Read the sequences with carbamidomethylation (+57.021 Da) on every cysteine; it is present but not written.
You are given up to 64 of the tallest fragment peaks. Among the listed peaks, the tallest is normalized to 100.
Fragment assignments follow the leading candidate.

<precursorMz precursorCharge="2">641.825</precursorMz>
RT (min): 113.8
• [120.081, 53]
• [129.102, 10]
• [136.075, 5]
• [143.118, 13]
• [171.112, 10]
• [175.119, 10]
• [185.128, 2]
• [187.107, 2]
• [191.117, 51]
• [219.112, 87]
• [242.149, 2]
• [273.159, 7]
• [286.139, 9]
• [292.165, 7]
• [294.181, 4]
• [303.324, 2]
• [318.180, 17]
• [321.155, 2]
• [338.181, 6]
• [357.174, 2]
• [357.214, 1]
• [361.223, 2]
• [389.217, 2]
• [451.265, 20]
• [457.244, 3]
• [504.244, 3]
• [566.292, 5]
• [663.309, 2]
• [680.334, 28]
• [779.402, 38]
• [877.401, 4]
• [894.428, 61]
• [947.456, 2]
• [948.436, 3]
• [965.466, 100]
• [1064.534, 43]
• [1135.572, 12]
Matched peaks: 120.081 imm. F | 136.075 imm. Y | 143.118 internal AV-CO | 171.112 internal AV | 175.119 y1 | 191.117 a2 | 219.112 b2 | 242.149 internal AVA | 286.139 internal VAD | 318.180 b3 | 321.155 y2-NH3 | 338.181 y2 | 357.174 internal AVAD | 361.223 a4 | 389.217 b4 | 451.265 y3 | 504.244 b5 | 566.292 y4 | 663.309 y5-NH3 | 680.334 y5 | 779.402 y6 | 877.401 y7-NH3 | 894.428 y7 | 947.456 y8-H2O | 948.436 y8-NH3 | 965.466 y8 | 1064.534 y9 | 1135.572 y10
Candidate peptides:
#1 FAVADVNDLYR, 0.99
Modifications: none
Elemental formula: C58H87N15O18
Explained intensity: 94%
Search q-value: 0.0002
Protein: DNA-directed RNA polymerase subunit beta' (rpoC, B9L7J7)
Residues whose order the peaks leave open: none

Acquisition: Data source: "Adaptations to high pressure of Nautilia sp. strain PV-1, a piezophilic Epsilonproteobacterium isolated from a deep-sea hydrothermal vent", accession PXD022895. Origin (species): Nautilia sp. PV-1. Cells lysed in Laemmli buffer with sonication and urea, SDS-PAGE gel bands trypsin-digested, peptides desalted on a precolumn and separated on a 75 µm nano column; label-free spectral counting on Q Exactive HF with nanoelectrospray. Recorded for this sample: strain: PV-1; material: cells; genome: NZ_CP026530. enzyme=trypsin. Instrument for these spectra: Q Exactive HF.